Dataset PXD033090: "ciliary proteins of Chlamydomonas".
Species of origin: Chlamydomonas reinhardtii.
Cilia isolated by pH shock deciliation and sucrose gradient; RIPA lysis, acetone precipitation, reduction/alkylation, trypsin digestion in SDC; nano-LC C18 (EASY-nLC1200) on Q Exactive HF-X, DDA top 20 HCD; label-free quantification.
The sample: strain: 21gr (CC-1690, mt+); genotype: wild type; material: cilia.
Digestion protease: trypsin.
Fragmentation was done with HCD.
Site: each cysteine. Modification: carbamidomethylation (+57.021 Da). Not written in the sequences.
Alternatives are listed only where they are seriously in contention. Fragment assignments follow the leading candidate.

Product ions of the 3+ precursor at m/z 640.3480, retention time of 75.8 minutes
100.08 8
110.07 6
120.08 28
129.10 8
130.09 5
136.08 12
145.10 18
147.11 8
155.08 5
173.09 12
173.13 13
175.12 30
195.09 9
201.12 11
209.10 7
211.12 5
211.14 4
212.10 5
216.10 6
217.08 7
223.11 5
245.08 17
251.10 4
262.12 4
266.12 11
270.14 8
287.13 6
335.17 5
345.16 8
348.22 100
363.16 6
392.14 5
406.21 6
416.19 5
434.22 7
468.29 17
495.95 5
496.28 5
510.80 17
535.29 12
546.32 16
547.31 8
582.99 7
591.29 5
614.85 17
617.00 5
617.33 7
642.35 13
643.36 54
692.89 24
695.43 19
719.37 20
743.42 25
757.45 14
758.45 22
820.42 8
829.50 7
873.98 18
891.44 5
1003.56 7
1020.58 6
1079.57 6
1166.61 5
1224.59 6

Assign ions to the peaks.
y6++ 348.22, y12++ 643.36, y1 175.12, imm. F 120.08, y14++ 743.42, y13++ 692.89, y6 695.43, y17++ 873.98, a2 145.10, y9++ 510.80, y4 468.29, y11++ 614.85, y10++ 546.32, int(TV-CO) 173.13, b2 173.09, int(TV) 201.12, int(GHA) 266.12, int(GH) 195.09, y17+++ 582.99, int(HA) 209.10, b4 287.13, imm. H 110.07, int(TGG) 216.10, b13 1224.59, int(TGGF) 363.16, b3-H2O 212.10, b2-H2O 155.08, b5-H2O 416.19, int(GGF) 262.12, int(PL) 211.14

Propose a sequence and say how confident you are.
ATGGFTVGHAPLDARPPVR (99%)